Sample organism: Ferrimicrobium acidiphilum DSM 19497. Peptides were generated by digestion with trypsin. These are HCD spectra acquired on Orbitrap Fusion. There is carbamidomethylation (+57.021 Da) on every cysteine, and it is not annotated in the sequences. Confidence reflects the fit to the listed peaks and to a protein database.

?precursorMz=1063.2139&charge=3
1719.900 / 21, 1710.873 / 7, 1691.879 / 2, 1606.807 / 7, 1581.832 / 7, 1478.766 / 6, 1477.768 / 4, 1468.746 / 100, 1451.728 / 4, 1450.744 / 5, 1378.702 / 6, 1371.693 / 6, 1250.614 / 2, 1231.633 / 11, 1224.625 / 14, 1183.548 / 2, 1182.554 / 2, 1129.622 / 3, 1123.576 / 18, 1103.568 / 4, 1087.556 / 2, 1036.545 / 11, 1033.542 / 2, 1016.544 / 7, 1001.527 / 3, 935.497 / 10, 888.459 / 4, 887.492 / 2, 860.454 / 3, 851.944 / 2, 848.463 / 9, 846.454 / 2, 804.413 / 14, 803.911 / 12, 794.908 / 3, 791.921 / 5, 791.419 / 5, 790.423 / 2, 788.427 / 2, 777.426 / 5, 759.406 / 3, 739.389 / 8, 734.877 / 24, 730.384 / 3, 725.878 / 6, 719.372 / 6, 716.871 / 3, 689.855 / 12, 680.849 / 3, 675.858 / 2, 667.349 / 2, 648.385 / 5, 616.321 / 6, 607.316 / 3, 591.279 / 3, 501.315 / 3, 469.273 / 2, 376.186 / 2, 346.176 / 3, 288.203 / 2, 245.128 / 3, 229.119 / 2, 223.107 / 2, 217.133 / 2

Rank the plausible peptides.
SYSGPVKPSLSQFVELPFTSTSAEFNVLR
Conf.: 99%
Other possibilities: n/a

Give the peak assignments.
217.133: internal PF-CO, 223.107: a2, 229.119: internal VE, 245.128: internal PF, 288.203: y2, 346.176: internal PFT, 376.186: internal FVE, 501.315: y4, 591.279: b6, 607.316: b12-H2O++, 616.321: b12++, 648.385: y5, 680.849: b13-H2O++, 689.855: b13++, 719.372: b7, 725.878: y13-H2O++, 730.384: b14-H2O++, 734.877: y13++, 739.389: b14++, 777.426: y6, 791.419: y14++, 791.921: y14++ M+1, 794.908: b15-H2O++, 803.911: b15++, 804.413: b15++ M+1, 848.463: y7, 851.944: b16-NH3++, 860.454: b16++, 935.497: y8, 1016.544: b10, 1036.545: y9, 1103.568: b11, 1123.576: y10, 1224.625: y11, 1231.633: b12, 1371.693: y12, 1378.702: b13, 1451.728: y13-NH3, 1468.746: y13, 1477.768: b14, 1478.766: b14 M+1, 1581.832: y14, 1606.807: b15, 1710.873: y15, 1719.900: b16

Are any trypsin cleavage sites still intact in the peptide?
No missed sites.

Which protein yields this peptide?
Periplasmic oligopeptide-binding protein (oppA, A0A0D8FXN5), residues 285 to 313.

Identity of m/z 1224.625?
mz=1224.625; ion=y11; description=the last 11 residues (TSTSAEFNVLR), charge 1+

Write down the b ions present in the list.
b6, b7, b10, b11, b12, b13, b14, b15 and b16.